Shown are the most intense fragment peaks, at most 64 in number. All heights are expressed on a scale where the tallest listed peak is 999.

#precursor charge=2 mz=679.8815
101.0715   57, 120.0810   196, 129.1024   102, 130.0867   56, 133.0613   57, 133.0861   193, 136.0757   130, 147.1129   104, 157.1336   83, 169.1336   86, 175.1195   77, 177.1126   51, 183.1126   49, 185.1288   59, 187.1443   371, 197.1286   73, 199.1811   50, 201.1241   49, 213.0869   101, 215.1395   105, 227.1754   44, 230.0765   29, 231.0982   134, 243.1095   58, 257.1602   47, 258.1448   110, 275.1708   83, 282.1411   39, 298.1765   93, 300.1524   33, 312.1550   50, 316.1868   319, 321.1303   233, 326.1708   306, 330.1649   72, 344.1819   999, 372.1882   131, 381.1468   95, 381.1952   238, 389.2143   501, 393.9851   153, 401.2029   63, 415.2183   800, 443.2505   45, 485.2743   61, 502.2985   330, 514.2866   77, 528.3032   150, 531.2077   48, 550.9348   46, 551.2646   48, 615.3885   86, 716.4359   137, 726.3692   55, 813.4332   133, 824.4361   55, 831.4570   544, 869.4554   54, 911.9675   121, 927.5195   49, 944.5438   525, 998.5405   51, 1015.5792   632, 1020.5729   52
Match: [Formyl]-TTIAIDTILNQK (confidence 0.85)
Modifications: formylation on the N-terminus
Chemical formula: C59H103N15O21
Monoisotopic mass: 1357.7453 Da
Error: +2.3 ppm
Backbone bonds with an ion: 10 of 11
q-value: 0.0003
Precursor neutral mass: 1357.748 Da
Peak annotations: 147.1129: y_1 | 275.1708: y_2 | 389.2143: y_3 | 502.2985: y_4 | 615.3885: y_5 | 716.4359: y_6 | 831.4570: y_7 | 944.5438: y_8 | 1015.5792: y_9 | 231.0982: b_2 | 344.1819: b_3 | 415.2183: b_4 | 528.3032: b_5 | 129.1024: y_1-18 | 130.0867: y_1-17 | 257.1602: y_2-18 | 258.1448: y_2-17 | 372.1882: y_3-17 | 485.2743: y_4-17 | 927.5195: y_8-17 | 213.0869: b_2-18 | 326.1708: b_3-18 | 726.3692: b_7-18 | 316.1868: a_3 | 157.1336: internal-IA-28 | 185.1288: internal-IA | 187.1443: internal-TI-28 | 197.1286: internal-TI-18 | 199.1811: internal-IL-28 | 215.1395: internal-TI | 227.1754: internal-IL | 243.1095: internal-NQ | 312.1550: internal-IDT-18 | 330.1649: internal-IDT | 401.2029: internal-AIDT | 443.2505: internal-IDTI | 101.0715: immonium Q

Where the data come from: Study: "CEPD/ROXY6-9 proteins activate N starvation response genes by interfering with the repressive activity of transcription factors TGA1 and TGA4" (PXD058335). Sample organism: Arabidopsis thaliana. Conditions of this sample: strain: Col-0; material: root; treatment: biotin 150 µM, 1 h; extract: streptavidin pull-down of biotinylated proteins. The proteins were cleaved with trypsin. Acquisition was done on Q Exactive HF. Where isotope peaks gave a fragment's charge, it was converted to its singly charged m/z.